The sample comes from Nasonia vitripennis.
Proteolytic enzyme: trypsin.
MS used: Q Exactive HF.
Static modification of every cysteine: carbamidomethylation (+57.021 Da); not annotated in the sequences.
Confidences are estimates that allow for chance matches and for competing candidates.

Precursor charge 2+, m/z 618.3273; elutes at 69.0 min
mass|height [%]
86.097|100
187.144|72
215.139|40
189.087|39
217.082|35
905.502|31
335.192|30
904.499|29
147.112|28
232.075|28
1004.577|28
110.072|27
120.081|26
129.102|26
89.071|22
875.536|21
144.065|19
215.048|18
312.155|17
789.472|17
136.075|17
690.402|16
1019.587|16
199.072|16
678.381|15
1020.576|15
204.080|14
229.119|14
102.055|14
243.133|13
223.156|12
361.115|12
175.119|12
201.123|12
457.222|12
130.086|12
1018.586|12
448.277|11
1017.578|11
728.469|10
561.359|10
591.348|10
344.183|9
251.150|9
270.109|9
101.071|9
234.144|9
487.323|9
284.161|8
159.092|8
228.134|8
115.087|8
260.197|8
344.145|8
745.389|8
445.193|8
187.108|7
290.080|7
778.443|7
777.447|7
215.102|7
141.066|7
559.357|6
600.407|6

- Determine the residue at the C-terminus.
  K, lysine.

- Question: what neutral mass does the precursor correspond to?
  1234.640 Da, calculated as (m/z − 1.00728) × 2.

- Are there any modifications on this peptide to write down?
  No modifications to list.

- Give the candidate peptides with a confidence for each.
  - ACEFQLNLIK | high

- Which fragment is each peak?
  86.097 = imm. L/I; 101.071 = imm. Q; 102.055 = imm. E; 120.081 = imm. F; 129.102 = y1-18; 130.086 = y1-17; 147.112 = y1; 204.080 = a2; 232.075 = b2; 260.197 = y2; 361.115 = b3; 487.323 = y4; 600.407 = y5; 728.469 = y6; 875.536 = y7; 1004.577 = y8
Further peaks fit a co-eluting peptide: DTLDVELITSK (2+), giving 217.082 = b2; 234.144 = y2; 335.192 = y3; 445.193 = b4; 448.277 = y4; 561.359 = y5; 690.402 = y6; 789.472 = y7; 904.499 = y8; 1017.578 = y9